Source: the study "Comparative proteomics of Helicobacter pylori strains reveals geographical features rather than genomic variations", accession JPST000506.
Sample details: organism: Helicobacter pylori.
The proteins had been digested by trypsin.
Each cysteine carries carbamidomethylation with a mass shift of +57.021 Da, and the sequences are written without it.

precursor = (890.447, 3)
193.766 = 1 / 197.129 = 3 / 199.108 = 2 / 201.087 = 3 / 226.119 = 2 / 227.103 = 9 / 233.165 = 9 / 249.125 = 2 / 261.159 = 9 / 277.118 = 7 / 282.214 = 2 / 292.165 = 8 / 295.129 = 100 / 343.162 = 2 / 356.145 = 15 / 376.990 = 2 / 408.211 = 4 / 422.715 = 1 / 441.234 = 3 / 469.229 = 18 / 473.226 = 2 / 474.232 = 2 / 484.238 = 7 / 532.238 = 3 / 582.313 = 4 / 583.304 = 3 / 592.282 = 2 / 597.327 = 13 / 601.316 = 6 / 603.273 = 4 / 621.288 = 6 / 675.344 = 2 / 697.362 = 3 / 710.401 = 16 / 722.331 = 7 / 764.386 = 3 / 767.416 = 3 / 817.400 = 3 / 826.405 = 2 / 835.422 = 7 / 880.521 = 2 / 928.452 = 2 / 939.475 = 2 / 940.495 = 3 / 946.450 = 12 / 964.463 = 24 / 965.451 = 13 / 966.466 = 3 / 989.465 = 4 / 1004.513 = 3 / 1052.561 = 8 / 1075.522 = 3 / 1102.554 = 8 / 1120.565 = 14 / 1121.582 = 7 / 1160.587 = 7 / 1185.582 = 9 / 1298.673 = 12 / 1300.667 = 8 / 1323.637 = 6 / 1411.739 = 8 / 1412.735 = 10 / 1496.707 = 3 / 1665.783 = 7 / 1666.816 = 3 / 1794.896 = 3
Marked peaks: 295.129 y2 +FE | 408.211 y3 +I | 1004.513 y8 | 201.087 b2 +EA | 621.288 b5 +YKE | 722.331 b6 +T | 835.422 b7 +L | 964.463 b8 +E | 1160.587 b10 +PV | 1323.637 b11 +Y | 1665.783 b15 | 277.118 y2-18 | 474.232 b4-18 | 603.273 b5-18 | 817.400 b7-18 | 946.450 b8-18 | 197.129 internal PV | 199.108 internal EP-28 | 227.103 internal EP | 233.165 internal IF-28 | 261.159 internal IF | 292.165 internal YK | 343.162 internal GDGI | 356.145 internal PEE | 441.234 internal TLEP | 469.229 internal PEEI | 473.226 internal ETLE | 484.238 internal KPEE | 532.238 internal PVYGD | 582.313 internal PEEII
Peptide: EAYKETLEPVYGDGIKPEEIIFE
Confidence: 90%
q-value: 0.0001; Residues whose order the peaks leave open: E1-A2, Y3-E5, P9-V10, G12-I15, K16-I20, F22-E23